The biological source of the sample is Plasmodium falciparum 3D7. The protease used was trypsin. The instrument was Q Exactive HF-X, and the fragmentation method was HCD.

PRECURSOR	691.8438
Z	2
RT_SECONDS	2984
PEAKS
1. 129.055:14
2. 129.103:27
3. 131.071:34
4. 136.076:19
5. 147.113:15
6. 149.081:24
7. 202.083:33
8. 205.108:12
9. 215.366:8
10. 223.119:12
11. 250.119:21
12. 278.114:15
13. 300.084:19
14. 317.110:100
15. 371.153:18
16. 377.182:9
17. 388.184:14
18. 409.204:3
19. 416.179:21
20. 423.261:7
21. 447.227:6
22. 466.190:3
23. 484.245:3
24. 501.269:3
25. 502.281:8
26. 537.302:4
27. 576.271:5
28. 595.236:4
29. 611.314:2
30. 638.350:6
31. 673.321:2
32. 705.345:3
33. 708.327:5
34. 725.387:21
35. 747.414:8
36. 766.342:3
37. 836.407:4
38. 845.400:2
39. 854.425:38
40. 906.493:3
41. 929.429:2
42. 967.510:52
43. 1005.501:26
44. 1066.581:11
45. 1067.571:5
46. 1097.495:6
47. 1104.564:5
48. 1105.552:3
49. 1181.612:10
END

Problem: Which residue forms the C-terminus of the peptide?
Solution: Lysine, i.e. K.

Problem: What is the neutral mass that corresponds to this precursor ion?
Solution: The expression (m/z − 1.00728) × 2 evaluates to 1381.673 Da.

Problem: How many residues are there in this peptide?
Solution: Its length is 12 residues.

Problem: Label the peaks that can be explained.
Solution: y1 147.113, y3 423.261, y4 537.302, y5 638.350, y6 725.387, y7 854.425, y8 967.510, y9 1066.581, y10 1181.612, b2 202.083, b3 317.110, b4 416.179, y1-H2O 129.103, b3-NH3 300.084, a4 388.184, internal-NY-CO 250.119, internal-NY 278.114, internal-STNY 466.190, immonium Y 136.076

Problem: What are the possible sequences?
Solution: SNDVIESTNYLK [0.99]